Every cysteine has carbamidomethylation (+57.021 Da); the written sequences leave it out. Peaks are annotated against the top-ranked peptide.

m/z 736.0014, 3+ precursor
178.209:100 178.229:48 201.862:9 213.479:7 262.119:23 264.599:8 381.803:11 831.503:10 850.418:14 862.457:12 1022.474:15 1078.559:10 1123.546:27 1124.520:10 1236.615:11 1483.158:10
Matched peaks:
862.457	y7
1022.474	y8 +C
1123.546	y9 +T
1236.615	y10 +L
262.119	b2 +FN
Candidates: {"FNVDGNYCLTCGSDK[GG]TLK": "high, 85%", "anything else": "very low, 15%"}
Elemental formula: C92H144N26O33S2
Calculated mass: 2204.9831 Da
Precursor error: -0.3 ppm
Share of listed intensity explained: 27%
Bond coverage: 5 of 17
From protein: WD repeat domain-containing protein 83 (WDR83, Q9BRX9)
Location: 33-50
Protein's organism: Homo sapiens
Precursor neutral mass: 2204.982 Da

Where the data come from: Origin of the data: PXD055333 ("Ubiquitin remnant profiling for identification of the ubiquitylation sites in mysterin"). Organism(s): Homo sapiens. Experimental condition: strain: HEK293T; material: cells; extract: K-ε-GG ubiquitin remnant peptide enrichment. Cleaved with trypsin. Acquisition details: instrument Orbitrap Fusion Lumos, fragmentation HCD.